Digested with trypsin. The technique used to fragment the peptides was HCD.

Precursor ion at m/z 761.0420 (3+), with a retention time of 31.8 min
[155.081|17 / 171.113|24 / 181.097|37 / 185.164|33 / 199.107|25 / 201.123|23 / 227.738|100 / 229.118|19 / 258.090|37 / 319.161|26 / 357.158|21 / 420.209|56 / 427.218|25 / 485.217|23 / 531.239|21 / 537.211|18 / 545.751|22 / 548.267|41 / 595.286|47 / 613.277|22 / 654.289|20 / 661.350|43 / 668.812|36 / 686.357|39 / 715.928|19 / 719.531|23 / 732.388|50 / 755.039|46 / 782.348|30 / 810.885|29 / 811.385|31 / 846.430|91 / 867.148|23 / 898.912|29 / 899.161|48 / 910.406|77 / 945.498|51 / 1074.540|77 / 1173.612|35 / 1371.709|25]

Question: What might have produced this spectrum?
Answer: EPAPC[+57.0215]VQQPTVEVNALQTGDK
Probability correct: 99%

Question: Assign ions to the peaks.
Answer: 319.161 -> y3; 420.209 -> y4; 548.267 -> y5; 661.350 -> y6; 732.388 -> y7; 846.430 -> y8; 945.498 -> y9; 1074.540 -> y10; 1173.612 -> y11; 1371.709 -> y13; 686.357 -> y13 2+; 654.289 -> b6; 782.348 -> b7; 910.406 -> b8; 531.239 -> y5-NH3; 537.211 -> b5-H2O; 199.107 -> a2; 755.039 -> precursor-H2O 3+; 201.123 -> internal TV; 229.118 -> internal VE; 258.090 -> internal PC[+57.0215]; 357.158 -> internal PC[+57.0215]V; 427.218 -> internal PTVE; 485.217 -> internal PC[+57.0215]VQ; 613.277 -> internal PC[+57.0215]VQQ

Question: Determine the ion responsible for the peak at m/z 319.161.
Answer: The peak at m/z 319.161 is y3: the last 3 residues (GDK), charge 1+.

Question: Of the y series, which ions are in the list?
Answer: y3, y4, y5, y6, y7, y8, y9, y10, y11 and y13.